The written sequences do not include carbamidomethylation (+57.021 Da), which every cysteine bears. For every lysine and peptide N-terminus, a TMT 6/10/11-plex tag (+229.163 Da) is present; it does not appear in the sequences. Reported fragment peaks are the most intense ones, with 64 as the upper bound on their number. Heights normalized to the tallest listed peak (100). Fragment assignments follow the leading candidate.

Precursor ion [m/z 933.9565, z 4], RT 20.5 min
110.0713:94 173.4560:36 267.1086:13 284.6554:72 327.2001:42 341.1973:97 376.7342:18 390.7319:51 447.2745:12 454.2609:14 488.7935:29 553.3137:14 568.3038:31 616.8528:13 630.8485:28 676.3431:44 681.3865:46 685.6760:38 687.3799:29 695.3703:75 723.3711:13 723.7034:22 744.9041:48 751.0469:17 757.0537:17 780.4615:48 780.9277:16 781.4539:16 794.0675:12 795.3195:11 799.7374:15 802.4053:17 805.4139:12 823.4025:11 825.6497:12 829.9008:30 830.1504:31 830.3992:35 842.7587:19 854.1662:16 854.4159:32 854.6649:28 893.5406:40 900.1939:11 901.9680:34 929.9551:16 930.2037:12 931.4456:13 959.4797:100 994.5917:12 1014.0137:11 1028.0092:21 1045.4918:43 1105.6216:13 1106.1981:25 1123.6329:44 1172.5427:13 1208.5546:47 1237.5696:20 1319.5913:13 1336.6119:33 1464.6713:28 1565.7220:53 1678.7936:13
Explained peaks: 687.3799 = y6 | 802.4053 = y7 +D | 931.4456 = y8 +E | 1045.4918 = y9 +N | 1208.5546 = y10 +Y | 1336.6119 = y11 +Q | 1464.6713 = y12 +Q | 1565.7220 = y13 +T | 1678.7936 = y14 +L | 1172.5427 = y20 2+ | 454.2609 = b2 +SH | 568.3038 = b3 +N | 284.6554 = b3 2+ | 681.3865 = b4 +I | 341.1973 = b4 2+ | 780.4615 = b5 +V | 390.7319 = b5 2+ | 893.5406 = b6 +I | 447.2745 = b6 2+ | 994.5917 = b7 +T | 1123.6329 = b8 +E | 630.8485 = b9 2+ +H | 695.3703 = b10 2+ +E | 744.9041 = b11 2+ +V | 901.9680 = b14 2+ +AQD | 959.4797 = b15 2+ +D | 1028.0092 = b16 2+ +H | 685.6760 = b16 3+ | 723.3711 = b17 3+ +L | 757.0537 = b18 3+ +T | 799.7374 = b19 3+ +Q | 1106.1981 = b26 3+ | 1319.5913 = y11-NH3 | 488.7935 = b7-H2O 2+ | 1105.6216 = b8-H2O | 553.3137 = b8-H2O 2+ | 267.1086 = internal EH | 327.2001 = internal NIV | 110.0713 = immonium H | 723.7034 = b17 3+ 13C
Rank 1: SHNIVITEHEVAQDDHLTQQYNEDRNPIST
Confidence: 99%
Mods: only the fixed ones | Chemical formula: C155[13C]4H247N46[15N]O57 | Theoretical neutral mass: 3731.7978 Da | Precursor mass error: -0.3 ppm | Cleavages seen: 22 of 29 | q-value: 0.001 | Residues the ladder does not order: S1-H2, A12-D14, R25-N26, P27-T30

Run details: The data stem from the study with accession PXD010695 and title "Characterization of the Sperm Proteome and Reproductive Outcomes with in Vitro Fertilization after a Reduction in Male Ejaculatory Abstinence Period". In terms of species, the sample is from Homo sapiens. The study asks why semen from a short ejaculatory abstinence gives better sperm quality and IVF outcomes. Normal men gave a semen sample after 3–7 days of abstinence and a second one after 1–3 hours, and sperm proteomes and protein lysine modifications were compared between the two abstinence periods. Conditions of this sample: material: sperm from semen; clinical group: normal. Proteins were proteolysed with trypsin. Acquired on Orbitrap Fusion with HCD.